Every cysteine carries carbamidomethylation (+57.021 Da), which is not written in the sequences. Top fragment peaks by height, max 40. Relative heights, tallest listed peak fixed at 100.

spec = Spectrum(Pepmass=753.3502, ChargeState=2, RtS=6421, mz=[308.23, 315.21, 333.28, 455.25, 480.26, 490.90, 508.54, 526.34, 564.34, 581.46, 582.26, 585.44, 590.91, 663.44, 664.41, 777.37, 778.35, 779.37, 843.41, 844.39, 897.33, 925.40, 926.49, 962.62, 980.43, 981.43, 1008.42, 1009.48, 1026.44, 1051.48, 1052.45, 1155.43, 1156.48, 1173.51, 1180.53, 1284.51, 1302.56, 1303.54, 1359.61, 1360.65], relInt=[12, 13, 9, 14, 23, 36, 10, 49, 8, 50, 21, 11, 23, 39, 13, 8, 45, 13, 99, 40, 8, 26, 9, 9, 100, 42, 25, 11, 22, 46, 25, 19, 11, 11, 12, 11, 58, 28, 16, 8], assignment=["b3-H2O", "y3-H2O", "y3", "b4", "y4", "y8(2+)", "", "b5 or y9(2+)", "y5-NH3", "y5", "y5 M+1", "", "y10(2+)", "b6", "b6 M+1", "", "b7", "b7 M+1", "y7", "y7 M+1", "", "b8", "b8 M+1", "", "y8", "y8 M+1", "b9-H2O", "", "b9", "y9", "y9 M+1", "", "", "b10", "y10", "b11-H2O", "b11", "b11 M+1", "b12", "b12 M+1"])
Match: [-17.0265]-QTIEAHDFTFEGK
ID confidence: almost certain, 99%
Molecular formula: C68H96N16O23 | Monoisotopic mass: 1504.6834 Da | Precursor error: +1.6 ppm | Source protein: diguanylate cyclase (B9G79_14755, A0A1Z3NB86) | Taxon: Bdellovibrio bacteriovorus | Precursor neutral mass: 1504.686 Da

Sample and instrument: Proteolysis: trypsin. Which fragmentation method? CID. MS2 resolution: low (0.5 m/z tolerance).